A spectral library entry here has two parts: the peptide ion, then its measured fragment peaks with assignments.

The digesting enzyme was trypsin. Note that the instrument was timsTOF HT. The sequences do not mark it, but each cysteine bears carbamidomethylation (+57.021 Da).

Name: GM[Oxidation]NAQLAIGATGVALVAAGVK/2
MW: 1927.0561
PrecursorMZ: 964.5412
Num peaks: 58
319.107 1 b3+
390.138 3
390.146 3 b4+
407.172 2
445.278 6 y5+
483.158 1
501.178 2 b5-NH3+
502.187 2
518.204 6 b5+
544.351 2 y6+
567.275 1
567.292 1 b6-CH4SO+
586.269 1
597.236 2
603.294 3 a6+
614.258 5 b6-NH3+
631.275 2
631.289 14 b6+
638.322 2 b7-CH4SO+
657.432 3 y7+
667.274 1
674.327 2 a7+
684.316 2 b7-H2O+
685.295 10 b7-NH3+
686.314 2
699.352 1
702.321 16 b7+
728.466 7 y8+
751.407 2 b8-CH4SO+
770.393 3
797.376 6
798.396 3 b8-NH3+
805.482 1 y18++
815.409 28 b8+
840.941 2
872.427 4 b9+
884.553 6 y10+
884.564 5
933.033 2
943.460 5 b10+
957.013 1
985.604 8 y11+
1044.512 1 b11+
1056.641 4 y12+
1113.662 22 y13+
1114.693 2
1200.610 2 b13+
1226.735 4
1226.751 5 y14+
1297.786 3 y15+
1384.717 2 b15+
1410.862 2 y16+
1705.996 2 y19-H2O+
1847.050 2
1847.068 1
1910.048 9
1926.991 2
1928.068 100 p+
Chance of being right: 99%

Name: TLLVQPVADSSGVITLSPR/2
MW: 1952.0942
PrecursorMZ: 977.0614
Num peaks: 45
328.222 22 b3+
341.219 3 int(LVQ)
359.205 5 y3+
424.258 3 int(VQPV)
427.290 27 b4+
527.355 7 a5+
537.330 4
537.346 6 b5-H2O+
555.349 48 b5+
573.327 7
573.340 14 y5+
634.403 3 b6-H2O+
652.371 2
686.422 6 y6+
688.426 2
699.889 13 y14++
751.463 2 b7+
751.486 4
754.893 2
754.905 3 y15-H2O++
815.932 4
822.508 8 b8+
842.512 4 y8+
870.487 4
923.992 3
924.509 2
937.543 3 b9+
1016.569 3 y10+
1131.603 4 y11+
1202.622 3 y12+
1203.623 5
1282.713 3
1398.754 20 y14+
1398.765 34
1526.821 19 y15+
1526.834 22
1608.873 6 y16-NH3+
1623.819 2
1625.889 8 y16+
1726.940 3
1738.987 3 y17+
1738.993 3
1935.077 8
1951.947 45
1953.108 100 p+
Chance of being right: 99%

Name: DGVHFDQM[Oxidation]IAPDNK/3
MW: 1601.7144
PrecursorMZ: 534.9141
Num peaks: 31
328.119 7
409.182 8 b4+
419.182 14
427.693 14
433.254 6
455.227 8 y4-H2O+
456.211 7 y4-NH3+
460.252 6
473.236 100 y4+
475.728 9
501.903 7
502.232 8
516.863 6
519.751 6
524.243 6 y9++
544.277 55 y5+
565.746 10 b10++
657.343 5
657.360 29 y6+
671.287 12 b6+
688.307 12
781.322 8 b7-H2O+
799.341 57 b7+
800.324 5
804.385 6 y7+
831.363 5
929.341 8 b8-NH3+
946.371 36 b8+
946.378 40
1059.458 6 b9+
1538.724 40
Chance of being right: 99%